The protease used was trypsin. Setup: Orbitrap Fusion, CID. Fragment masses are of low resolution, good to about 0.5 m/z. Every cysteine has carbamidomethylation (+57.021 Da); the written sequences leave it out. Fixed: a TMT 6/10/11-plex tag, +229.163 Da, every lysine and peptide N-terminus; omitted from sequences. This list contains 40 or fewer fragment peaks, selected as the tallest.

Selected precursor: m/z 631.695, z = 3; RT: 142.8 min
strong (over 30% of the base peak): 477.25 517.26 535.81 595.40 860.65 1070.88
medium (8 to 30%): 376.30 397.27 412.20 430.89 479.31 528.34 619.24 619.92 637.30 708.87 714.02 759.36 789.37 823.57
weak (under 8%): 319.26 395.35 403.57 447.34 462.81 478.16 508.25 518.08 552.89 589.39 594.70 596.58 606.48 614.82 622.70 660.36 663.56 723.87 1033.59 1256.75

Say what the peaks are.
* 376.30 = y1
* 477.25 = y2
* 637.30 = y3
* 319.26 = y3^2
* 823.57 = y4
* 412.20 = y4^2
* 1033.59 = y6
* 517.26 = y6^2
* 552.89 = y7^2
* 589.39 = b3
* 660.36 = b4
* 789.37 = b5
* 860.65 = b6
* 430.89 = b6^2
* 479.31 = b7^2
* 1070.88 = b8
* 535.81 = b8^2
* 1256.75 = b9
* 708.87 = b10^2
* 759.36 = b11^2
* 619.24 = y3-H2O
* 619.92 = b9-H2O^2
* 478.16 = y2+i

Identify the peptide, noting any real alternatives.
LVFAEAPLWCTK - very high, 99%

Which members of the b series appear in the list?
b3, b4, b5, b6, b7, b8, b9, b10 and b11.

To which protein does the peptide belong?
FAR-17a/AIG1-like protein (PAPYR_8884, A0ABQ8UB86), residues 73 to 84.

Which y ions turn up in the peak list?
y1, y2, y3, y4, y6 and y7.

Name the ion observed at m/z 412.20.
You are looking at y4^2 at m/z 412.20, which corresponds to the last 4 residues (WCTK), charge 2+.